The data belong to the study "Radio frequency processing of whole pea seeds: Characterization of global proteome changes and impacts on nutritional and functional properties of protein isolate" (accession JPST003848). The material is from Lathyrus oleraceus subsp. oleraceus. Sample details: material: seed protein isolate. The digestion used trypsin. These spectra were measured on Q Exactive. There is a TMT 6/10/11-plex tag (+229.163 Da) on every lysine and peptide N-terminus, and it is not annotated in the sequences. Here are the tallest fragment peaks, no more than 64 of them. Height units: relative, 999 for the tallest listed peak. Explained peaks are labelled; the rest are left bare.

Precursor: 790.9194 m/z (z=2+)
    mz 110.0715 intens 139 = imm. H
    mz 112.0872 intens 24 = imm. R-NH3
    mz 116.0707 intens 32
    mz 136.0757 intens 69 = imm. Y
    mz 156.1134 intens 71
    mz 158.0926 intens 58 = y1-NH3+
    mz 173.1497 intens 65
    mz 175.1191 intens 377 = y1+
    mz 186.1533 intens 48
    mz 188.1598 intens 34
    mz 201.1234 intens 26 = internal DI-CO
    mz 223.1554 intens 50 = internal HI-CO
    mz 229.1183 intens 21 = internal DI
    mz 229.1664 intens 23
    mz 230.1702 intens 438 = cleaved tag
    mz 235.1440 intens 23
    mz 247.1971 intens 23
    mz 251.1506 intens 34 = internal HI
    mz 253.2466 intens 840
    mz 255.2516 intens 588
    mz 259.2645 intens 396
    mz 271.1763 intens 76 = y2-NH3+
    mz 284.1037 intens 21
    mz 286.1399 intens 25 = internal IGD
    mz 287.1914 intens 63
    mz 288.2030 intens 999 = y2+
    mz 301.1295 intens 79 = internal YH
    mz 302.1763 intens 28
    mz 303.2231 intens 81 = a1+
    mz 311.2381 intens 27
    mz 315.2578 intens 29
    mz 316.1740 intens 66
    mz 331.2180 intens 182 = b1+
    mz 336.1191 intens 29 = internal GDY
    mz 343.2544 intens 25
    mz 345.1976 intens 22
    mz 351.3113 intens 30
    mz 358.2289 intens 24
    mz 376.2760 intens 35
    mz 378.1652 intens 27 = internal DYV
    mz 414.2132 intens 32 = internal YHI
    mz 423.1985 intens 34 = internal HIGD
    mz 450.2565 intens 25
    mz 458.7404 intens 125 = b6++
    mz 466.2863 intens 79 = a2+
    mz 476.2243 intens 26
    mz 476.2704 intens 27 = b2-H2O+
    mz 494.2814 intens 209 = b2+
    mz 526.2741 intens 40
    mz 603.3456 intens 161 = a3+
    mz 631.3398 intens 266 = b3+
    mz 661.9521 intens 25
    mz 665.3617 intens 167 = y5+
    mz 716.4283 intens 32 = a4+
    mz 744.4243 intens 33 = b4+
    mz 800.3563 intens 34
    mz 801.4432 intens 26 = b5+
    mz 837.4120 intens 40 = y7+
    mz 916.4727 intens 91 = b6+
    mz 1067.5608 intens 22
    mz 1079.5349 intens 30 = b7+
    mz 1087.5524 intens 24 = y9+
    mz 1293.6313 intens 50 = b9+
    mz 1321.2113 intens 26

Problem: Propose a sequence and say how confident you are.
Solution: TYHIGDYVDIR
Match probability: 99%
Competing matches: n/a

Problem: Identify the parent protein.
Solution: 60S ribosomal protein L21-2 (KIW84_031083, A0A9D4XPN1, Pisum sativum), residues 44 to 54; number of other genes with the same peptide: 1.